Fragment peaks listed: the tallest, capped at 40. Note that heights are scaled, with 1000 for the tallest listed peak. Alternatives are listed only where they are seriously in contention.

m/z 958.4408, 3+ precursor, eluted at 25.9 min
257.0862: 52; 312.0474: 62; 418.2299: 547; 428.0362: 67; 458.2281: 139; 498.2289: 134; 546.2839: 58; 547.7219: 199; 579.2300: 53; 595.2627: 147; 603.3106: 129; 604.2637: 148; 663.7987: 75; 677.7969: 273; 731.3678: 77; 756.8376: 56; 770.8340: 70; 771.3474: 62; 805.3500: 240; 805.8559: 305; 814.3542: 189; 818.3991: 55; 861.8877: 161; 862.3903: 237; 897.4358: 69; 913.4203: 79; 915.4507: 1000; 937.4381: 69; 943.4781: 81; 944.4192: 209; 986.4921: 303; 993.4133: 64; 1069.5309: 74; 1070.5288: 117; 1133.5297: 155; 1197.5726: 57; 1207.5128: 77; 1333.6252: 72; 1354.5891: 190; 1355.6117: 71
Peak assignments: y4 (418.23); y6 (546.28); y7 (603.31); y9 (731.37); y10 (818.40); y11 (915.45); y11^2 (458.23); y12 (986.49); y13 (1133.53); y15 (1333.63); b2 (257.09); b6 (579.23); b10^2 (547.72); b11 (1207.51); b11^2 (604.26); b12 (1354.59); b12^2 (677.80); b13^2 (770.83); b14^2 (814.35); b16^2 (944.42); y11-18 (897.44); y13-64 (1069.53); b11-18^2 (595.26); b14-18^2 (805.35); b14-17^2 (805.86); b15-18^2 (861.89); b15-17^2 (862.39); b27-17^2 (1355.61)
Candidate peptides: {"[Formyl]-NNAGGHYNHTLFWSLM[Oxidation]APSGAGGAPSSK": "85%", "something else": "15%"}
PTMs: formylation on the N-terminus and oxidation on M16 | Precursor mass error: +0.6 ppm | Explained intensity: 85% | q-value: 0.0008 | Protein's organism: Caulobacter vibrioides | Precursor neutral mass: 2872.301 Da

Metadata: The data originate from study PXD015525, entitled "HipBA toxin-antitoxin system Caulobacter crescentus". The biological material was derived from Caulobacter vibrioides NA1000. Recorded for this sample: strain: NA1000; material: cells; genotype: wild type; time: exponential phase; medium: PYE; extract: SCX fraction, IMAC phosphopeptide enrichment. Peptides were generated by digestion with trypsin. MS instrument: Q Exactive | fragmentation: HCD.